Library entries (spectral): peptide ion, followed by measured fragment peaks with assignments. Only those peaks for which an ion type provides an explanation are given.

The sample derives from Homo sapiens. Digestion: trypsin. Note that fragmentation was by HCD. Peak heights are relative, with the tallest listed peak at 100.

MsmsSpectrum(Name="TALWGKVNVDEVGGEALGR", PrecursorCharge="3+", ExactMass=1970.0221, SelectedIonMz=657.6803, ions=[(145.097, 39, "a2"), (157.134, 5, "internal AL-CO"), (158.092, 3, "y1-NH3"), (159.092, 20, "Imm-W"), (173.092, 52, "b2"), (175.119, 8, "y1"), (185.129, 6, "internal AL"), (186.124, 9, "internal GK"), (187.071, 3, "internal GE"), (214.119, 7, "internal VN"), (217.082, 3, "internal DE-CO"), (232.140, 8, "y2"), (244.093, 3, "internal GGE"), (245.077, 6, "internal DE"), (258.109, 4, "internal GEA"), (268.166, 7, "b3-H2O"), (272.176, 5, "internal LW-CO"), (285.192, 3, "internal GKV"), (286.176, 17, "b3"), (300.171, 6, "internal LW"), (315.130, 4, "internal GGEA"), (345.224, 5, "y3"), (372.203, 4, "internal WGK"), (416.261, 17, "y4"), (471.272, 6, "internal WGKV"), (472.254, 4, "b4"), (545.303, 5, "y5"), (602.326, 23, "y6"), (659.347, 100, "y7"), (750.394, 5, "y15++"), (756.441, 4, "b7"), (758.415, 24, "y8"), (843.434, 4, "y16++"), (869.450, 4, "y9-H2O"), (870.486, 4, "b8"), (887.459, 12, "y9"), (1002.486, 16, "y10"), (1084.577, 4, "b10"), (1101.551, 4, "y11"), (1213.619, 3, "b11"), (1215.596, 11, "y12"), (1314.662, 6, "y13")])
Chance of being right: 99%

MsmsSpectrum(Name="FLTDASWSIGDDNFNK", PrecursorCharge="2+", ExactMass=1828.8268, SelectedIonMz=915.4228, ions=[(129.102, 53, "y1-H2O"), (130.086, 11, "y1-NH3"), (147.112, 10, "y1"), (159.076, 12, "internal AS"), (159.091, 24, "Imm-W"), (183.113, 10, "internal SI-H2O"), (187.144, 8, "internal LT-CO"), (201.123, 8, "internal SI"), (215.138, 10, "internal LT"), (217.082, 18, "internal TD"), (230.076, 9, "internal DN"), (233.164, 100, "a2"), (261.159, 69, "b2"), (288.118, 22, "internal TDA"), (330.164, 7, "internal LTD"), (362.206, 8, "b3"), (408.224, 9, "y3"), (459.223, 7, "b4-H2O"), (477.234, 12, "b4"), (522.267, 14, "y4"), (617.293, 9, "b6-H2O"), (635.301, 7, "b6"), (637.293, 15, "y5"), (809.340, 49, "y7"), (922.423, 15, "y8"), (1009.454, 31, "y9"), (1195.533, 13, "y10"), (1282.565, 19, "y11"), (1283.564, 19, "y11 iso1")])
Chance of being right: 98%

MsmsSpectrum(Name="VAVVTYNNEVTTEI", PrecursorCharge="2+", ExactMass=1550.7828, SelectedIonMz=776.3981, ions=[(132.102, 30, "y1"), (136.076, 20, "Imm-Y"), (143.118, 40, "a2"), (171.113, 100, "b2"), (243.134, 77, "y2-H2O"), (261.144, 15, "y2"), (270.181, 89, "b3"), (341.254, 12, "a4"), (343.161, 7, "internal NEV"), (358.135, 16, "internal NNE"), (362.191, 8, "y3"), (369.249, 14, "b4"), (371.228, 11, "internal AVVT"), (452.286, 9, "b5-H2O"), (457.203, 12, "internal NNEV"), (470.297, 9, "b5"), (493.204, 6, "internal TYNN"), (521.197, 11, "internal YNNE"), (615.349, 7, "b6-H2O"), (973.464, 7, "b9-NH3"), (990.492, 18, "b9")])
Chance of being right: 99%